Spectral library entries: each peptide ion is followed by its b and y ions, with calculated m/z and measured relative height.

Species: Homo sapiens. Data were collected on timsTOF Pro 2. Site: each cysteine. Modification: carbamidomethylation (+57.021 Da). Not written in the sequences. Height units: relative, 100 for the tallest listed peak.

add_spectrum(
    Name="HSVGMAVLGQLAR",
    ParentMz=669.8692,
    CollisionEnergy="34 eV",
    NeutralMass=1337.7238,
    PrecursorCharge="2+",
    x=[544.320, 583.266, 657.404, 827.510, 1015.572, 1201.672],
    I=[91, 76, 36, 33, 100, 39],
    label=["y5", "b6", "y6", "y8", "y10", "y12"]
)

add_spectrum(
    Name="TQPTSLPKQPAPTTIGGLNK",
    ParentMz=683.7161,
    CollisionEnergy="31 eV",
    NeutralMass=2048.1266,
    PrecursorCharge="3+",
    x=[230.114, 450.761, 534.806, 539.798, 601.367, 702.414, 711.409, 724.891, 767.951, 803.462, 811.467, 900.515, 910.517, 981.536, 1068.605, 1149.626, 1196.663, 1347.727, 1621.927],
    I=[66, 55, 56, 96, 53, 63, 29, 15, 47, 47, 77, 85, 100, 14, 62, 56, 34, 15, 51],
    label=["b2", "y9²⁺", "y11²⁺", "b10²⁺", "y6", "y7", "y14²⁺", "b14²⁺", "y15²⁺", "y8", "y16²⁺", "y9", "y18²⁺", "b9", "y11", "b11", "y12", "b13", "y16"]
)

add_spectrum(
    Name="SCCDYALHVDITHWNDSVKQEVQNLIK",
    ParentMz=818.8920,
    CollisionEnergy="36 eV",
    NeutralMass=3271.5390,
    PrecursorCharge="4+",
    x=[248.070, 408.101, 486.280, 504.189, 523.128, 550.327, 553.723, 611.237, 615.382, 643.377, 714.451, 757.912, 786.832, 843.493, 850.952, 919.481, 971.552, 994.407, 1007.371, 1026.547, 1084.061, 1106.439, 1198.715, 1202.124, 1221.466, 1285.747, 1294.185, 1334.550, 1514.817],
    I=[100, 11, 57, 55, 64, 55, 40, 48, 70, 32, 85, 17, 84, 41, 49, 34, 64, 54, 55, 63, 98, 11, 28, 11, 13, 54, 90, 32, 13],
    label=["b2", "b3", "y8²⁺", "b8²⁺", "b4", "y9²⁺", "b9²⁺", "b10²⁺", "y5", "y11²⁺", "y6", "y13²⁺", "b13²⁺", "y7", "y14²⁺", "y15²⁺", "y8", "b16²⁺", "b8", "y17²⁺", "y18²⁺", "b9", "y10", "y20²⁺", "b10", "y11", "y22²⁺", "b11", "y13"]
)

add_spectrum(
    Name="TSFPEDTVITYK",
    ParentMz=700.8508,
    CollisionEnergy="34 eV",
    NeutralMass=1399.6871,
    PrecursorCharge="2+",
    x=[310.176, 411.224, 524.308, 623.376, 724.424, 839.451, 968.494, 1065.546, 1212.615],
    I=[42, 63, 100, 63, 37, 77, 95, 39, 81],
    label=["y2", "y3", "y4", "y5", "y6", "y7", "y8", "y9", "y10"]
)

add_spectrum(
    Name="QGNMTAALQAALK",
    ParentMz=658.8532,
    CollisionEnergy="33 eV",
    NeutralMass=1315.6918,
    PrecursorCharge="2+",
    x=[260.197, 300.130, 331.234, 402.271, 431.171, 530.330, 603.255, 643.414, 714.451, 785.488, 886.536, 1017.576, 1131.619, 1188.641],
    I=[33, 51, 36, 22, 17, 43, 43, 100, 76, 48, 51, 22, 15, 15],
    label=["y2", "b3", "y3", "y4", "b4", "y5", "b6", "y6", "y7", "y8", "y9", "y10", "y11", "y12"]
)

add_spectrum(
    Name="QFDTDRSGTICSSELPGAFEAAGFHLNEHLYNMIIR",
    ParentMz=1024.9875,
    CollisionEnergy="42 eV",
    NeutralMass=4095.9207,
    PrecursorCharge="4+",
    x=[492.209, 530.292, 561.265, 641.280, 684.796, 708.377, 792.833, 809.434, 849.375, 850.369, 949.988, 1008.438, 1014.510, 1059.577, 1088.044, 1123.562, 1152.073, 1200.599, 1257.142, 1321.663, 1368.585, 1408.695, 1519.683, 1584.659],
    I=[23, 39, 84, 24, 50, 100, 55, 76, 22, 13, 23, 12, 47, 42, 57, 98, 49, 83, 41, 50, 10, 33, 22, 10],
    label=["b4", "y8²⁺", "b10²⁺", "b11²⁺", "b12²⁺", "y11²⁺", "b14²⁺", "y6", "b15²⁺", "b7", "y16²⁺", "b9", "y17²⁺", "y8", "y18²⁺", "y19²⁺", "y20²⁺", "y21²⁺", "y22²⁺", "y23²⁺", "b12", "y25²⁺", "b28²⁺", "b14"]
)

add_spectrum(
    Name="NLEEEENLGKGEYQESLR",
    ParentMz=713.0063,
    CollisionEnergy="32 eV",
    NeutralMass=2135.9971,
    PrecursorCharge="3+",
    x=[228.134, 288.203, 357.177, 375.235, 398.203, 486.219, 504.278, 555.283, 583.794, 607.288, 615.262, 632.336, 640.336, 671.810, 697.357, 744.305, 753.341, 761.878, 795.400, 826.400, 881.892, 890.921, 924.442, 955.442, 971.432, 981.464, 1011.984, 1028.453, 1109.559, 1166.580, 1279.664, 1342.612, 1522.750],
    I=[4, 9, 27, 15, 34, 16, 31, 18, 61, 7, 7, 25, 22, 19, 32, 13, 15, 12, 29, 40, 11, 43, 12, 100, 13, 41, 3, 15, 8, 34, 15, 3, 3],
    label=["b2", "y2", "b3", "y3", "y6²⁺", "b4", "y4", "y9²⁺", "y10²⁺", "b11²⁺", "b5", "y5", "y11²⁺", "b12²⁺", "y12²⁺", "b6", "b13²⁺", "y13²⁺", "y6", "y14²⁺", "b15²⁺", "y15²⁺", "y7", "y16²⁺", "b8", "y8", "y17²⁺", "b9", "y9", "y10", "y11", "b12", "y13"]
)

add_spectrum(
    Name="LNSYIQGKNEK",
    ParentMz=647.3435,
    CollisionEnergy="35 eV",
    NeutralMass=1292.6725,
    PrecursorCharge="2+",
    x=[315.166, 390.198, 478.230, 575.315, 703.373, 816.457, 979.521, 1066.553, 1147.574, 1180.596],
    I=[56, 16, 23, 12, 46, 23, 77, 100, 43, 72],
    label=["b3", "y3", "b4", "y5", "y6", "y7", "y8", "y9", "b10", "y10"]
)

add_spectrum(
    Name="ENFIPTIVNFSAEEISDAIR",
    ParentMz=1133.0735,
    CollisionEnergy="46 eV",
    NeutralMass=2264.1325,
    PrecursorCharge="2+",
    x=[244.093, 359.240, 391.161, 474.267, 504.245, 561.299, 601.298, 674.383, 702.346, 803.426, 815.430, 914.498, 932.468, 1003.505, 1028.541, 1090.537, 1175.609, 1237.606, 1351.649, 1450.717, 1462.721, 1563.801, 1591.764],
    I=[28, 8, 100, 16, 84, 20, 14, 21, 14, 7, 4, 11, 18, 8, 14, 27, 16, 18, 22, 4, 11, 19, 7],
    label=["b2", "y3", "b3", "y4", "b4", "y5", "b5", "y6", "b6", "y7", "b7", "b8", "y8", "y9", "b9", "y10", "b10", "y11", "y12", "y13", "b13", "y14", "b14"]
)

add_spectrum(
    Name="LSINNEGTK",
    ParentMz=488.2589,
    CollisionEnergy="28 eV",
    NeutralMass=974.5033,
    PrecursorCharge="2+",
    x=[305.182, 434.225, 548.267, 662.310, 775.394, 862.427],
    I=[32, 50, 100, 45, 25, 70],
    label=["y3", "y4", "y5", "y6", "y7", "y8"]
)